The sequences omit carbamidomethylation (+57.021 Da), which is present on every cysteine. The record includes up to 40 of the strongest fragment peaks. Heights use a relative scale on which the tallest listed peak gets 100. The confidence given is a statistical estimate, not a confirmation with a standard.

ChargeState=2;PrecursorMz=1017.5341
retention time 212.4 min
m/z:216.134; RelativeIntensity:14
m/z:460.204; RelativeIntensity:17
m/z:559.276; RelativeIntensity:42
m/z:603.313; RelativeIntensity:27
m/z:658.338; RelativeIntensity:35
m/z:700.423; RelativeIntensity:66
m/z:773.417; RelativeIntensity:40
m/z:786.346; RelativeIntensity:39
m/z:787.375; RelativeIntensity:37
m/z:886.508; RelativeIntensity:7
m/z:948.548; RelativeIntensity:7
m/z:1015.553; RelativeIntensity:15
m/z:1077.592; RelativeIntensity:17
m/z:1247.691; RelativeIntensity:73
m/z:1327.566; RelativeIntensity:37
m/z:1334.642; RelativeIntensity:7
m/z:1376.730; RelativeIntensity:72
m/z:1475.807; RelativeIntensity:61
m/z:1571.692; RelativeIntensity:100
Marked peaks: {"700.423": "y6", "948.548": "y8", "1077.592": "y9", "1247.691": "y11", "1376.730": "y12", "1475.807": "y13", "216.134": "b2", "460.204": "b4", "559.276": "b5", "658.338": "b6", "787.375": "b7", "1334.642": "b12"}
Best match: SKEDVVEGLETFPETLLK
Chance of being right: 90%
Modifications: none; Molecular formula: C91H148N20O32; Monoisotopic mass: 2033.0569 Da; Matched intensity: 63%; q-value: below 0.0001; From protein: Alcohol dehydrogenase, zinc-containing (PP_1816, Q88LW1); Neutral mass: 2033.054 Da

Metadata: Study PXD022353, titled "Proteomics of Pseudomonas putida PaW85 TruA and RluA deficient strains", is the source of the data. The biological material was derived from Pseudomonas putida KT2440. Conditions of this sample: strain: PaW85 (KT2440 isogenic); material: whole cells; genotype: truA deletion; medium: M9 glucose + casamino acids; time: mid-log phase. Peptides were produced with trypsin as the protease. Note that the instrument was LTQ Orbitrap XL.